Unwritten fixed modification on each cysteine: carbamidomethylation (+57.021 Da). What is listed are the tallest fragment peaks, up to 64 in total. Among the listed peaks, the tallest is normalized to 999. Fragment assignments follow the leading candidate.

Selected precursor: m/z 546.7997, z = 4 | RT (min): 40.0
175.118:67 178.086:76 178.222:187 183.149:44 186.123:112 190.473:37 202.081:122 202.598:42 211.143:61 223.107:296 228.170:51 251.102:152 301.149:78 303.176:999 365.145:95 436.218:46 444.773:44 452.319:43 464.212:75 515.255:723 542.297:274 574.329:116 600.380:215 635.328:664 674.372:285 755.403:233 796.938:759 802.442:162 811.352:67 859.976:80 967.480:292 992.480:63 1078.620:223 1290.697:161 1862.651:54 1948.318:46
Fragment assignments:
m/z 175.118: y1 +R
m/z 303.176: y2 +Q
m/z 515.255: y4 +PD
m/z 542.297: y9++
m/z 635.328: y11++ +GE
m/z 796.938: y14++ +PLL
m/z 574.329: y15+++ +K
m/z 674.372: y18+++ +SNV
m/z 251.102: b2 +YS
m/z 365.145: b3 +N
m/z 464.212: b4 +V
m/z 802.442: b7 +KPL
m/z 223.107: a2
m/z 436.218: a4
m/z 183.149: int(PL-CO)
m/z 202.081: int(SN)
m/z 211.143: int(PL)
m/z 228.170: int(VK)
m/z 301.149: int(SNV)
m/z 452.319: int(KPLL)
Sequence: YSNVKPLLGEAIRLDPDQR (prob. 99%)
PTMs: none
Elemental formula: C96H158N28O30
Calculated mass: 2183.1699 Da
Error: -0.1 ppm
Bond coverage: 11 of 18
Precursor neutral mass: 2183.170 Da
Residues whose order the peaks leave open: P6-L7, G9-E10, A11-D15, P16-D17

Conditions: The sample was prepared from Mycolicibacterium smegmatis. Recorded for this sample: material: cells; genotype: wild type (untagged); time: stationary phase (24 h); medium: Middlebrook 7H9 with 0.2% glycerol and 0.05% Tween 80; extract: anti-FLAG immunoprecipitation eluate. Enzyme: trypsin. Which instrument and fragmentation? Orbitrap Fusion Lumos and HCD.